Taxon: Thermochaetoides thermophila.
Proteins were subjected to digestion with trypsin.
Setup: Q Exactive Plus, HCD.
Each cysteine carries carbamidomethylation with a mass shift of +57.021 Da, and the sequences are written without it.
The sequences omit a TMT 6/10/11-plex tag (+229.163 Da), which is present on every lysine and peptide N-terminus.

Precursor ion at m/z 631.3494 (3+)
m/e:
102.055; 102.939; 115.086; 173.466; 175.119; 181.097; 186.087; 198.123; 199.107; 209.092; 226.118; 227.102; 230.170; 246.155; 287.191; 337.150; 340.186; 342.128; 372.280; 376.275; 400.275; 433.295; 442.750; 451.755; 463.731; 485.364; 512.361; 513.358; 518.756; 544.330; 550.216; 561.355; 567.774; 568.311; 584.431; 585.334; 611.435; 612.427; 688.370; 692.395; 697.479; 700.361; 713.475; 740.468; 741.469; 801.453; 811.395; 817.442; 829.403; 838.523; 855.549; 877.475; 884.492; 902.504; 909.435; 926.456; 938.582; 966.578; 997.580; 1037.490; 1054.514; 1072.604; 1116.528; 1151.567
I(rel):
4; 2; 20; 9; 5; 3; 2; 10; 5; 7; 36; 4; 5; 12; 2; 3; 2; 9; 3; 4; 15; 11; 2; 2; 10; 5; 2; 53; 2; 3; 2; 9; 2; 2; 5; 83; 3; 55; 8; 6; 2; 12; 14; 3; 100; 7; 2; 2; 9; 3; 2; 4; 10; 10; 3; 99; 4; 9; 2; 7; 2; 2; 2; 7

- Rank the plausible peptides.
  GLLVEPQPEDPLEAR (prob. 0.99)

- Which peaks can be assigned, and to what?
  102.055 (E immonium); 175.119 (y1); 198.123 (int. PQ-CO); 199.107 (int. EP-CO); 209.092 (int. EP-H2O); 226.118 (int. PQ); 227.102 (int. EP); 230.170 (whole tag); 246.155 (y2); 287.191 (b1); 340.186 (int. PLE); 342.128 (int. PED); 372.280 (a2); 400.275 (b2); 463.731 (y8²⁺); 485.364 (a3); 513.358 (b3); 518.756 (y9-H2O²⁺); 567.774 (y10-NH3²⁺); 568.311 (y5-NH3); 584.431 (a4); 585.334 (y5); 612.427 (b4); 700.361 (y6); 713.475 (a5); 741.469 (b5); 811.395 (y7-H2O); 829.403 (y7); 838.523 (b6); 909.435 (y8-NH3); 926.456 (y8); 938.582 (a7); 966.578 (b7); 1037.490 (y9-NH3); 1054.514 (y9); 1151.567 (y10)

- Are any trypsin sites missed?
  Missed sites: 0.

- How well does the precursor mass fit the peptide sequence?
  Calculated m/z: 631.3491; error: +0.5 ppm.

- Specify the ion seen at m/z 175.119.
  The signal at m/z 175.119 is annotated y1: the last residue (R), charge 1+.

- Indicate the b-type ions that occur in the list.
  b1, b2, b3, b4, b5, b6 and b7.